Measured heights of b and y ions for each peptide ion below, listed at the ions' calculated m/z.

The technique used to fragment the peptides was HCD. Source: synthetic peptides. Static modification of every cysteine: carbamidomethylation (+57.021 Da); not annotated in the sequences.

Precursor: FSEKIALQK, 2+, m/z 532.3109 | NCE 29
147.113 71 y1
235.108 4 b2
275.171 39 y2
338.687 3 b6++
364.150 7 b3
388.255 33 y3
395.229 7 b7++
459.293 45 y4
492.245 8 b4
572.377 31 y5
605.329 20 b5
676.366 53 b6
789.451 100 b7
917.509 39 b8

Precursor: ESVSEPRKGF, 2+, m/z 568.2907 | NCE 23
217.082 23 b2
223.108 3 y2
302.682 2 y5++
316.150 13 b3
351.203 2 y3
403.182 8 b4
410.719 19 y7++
457.241 3 b8++
460.253 51 y8++
485.751 14 b9++
503.769 55 y9++
507.304 1 y4
532.225 11 b5
604.357 100 y5
733.399 17 y6
785.379 2 b7
820.431 71 y7
913.474 2 b8
919.500 13 y8
1006.532 2 y9

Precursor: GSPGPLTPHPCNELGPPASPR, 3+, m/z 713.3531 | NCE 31
145.061 3 b2
272.172 3 y2
299.135 4 b4
312.677 37 y6++
341.188 2 y7++
527.294 24 y5
624.346 33 y6
647.814 42 y12++
681.368 65 y7
716.344 19 y13++
764.870 53 y14++
794.452 19 y8
806.383 7 b16++
815.394 32 y15++
871.936 11 y16++
920.462 77 y17++
923.495 6 y9
948.973 100 y18++
997.499 20 y19++
1037.537 12 y10
1197.568 5 y11
1294.621 53 y12
1431.680 2 y13
1528.733 15 y14

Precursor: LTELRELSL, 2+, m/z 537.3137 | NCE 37
132.102 26 y1
215.139 18 b2
219.134 25 y2
344.182 3 b3
371.708 1 b6++
613.367 12 b5
617.362 22 y5
730.446 54 y6
742.409 31 b6
855.493 12 b7
859.488 100 y7
942.525 17 b8
960.536 81 y8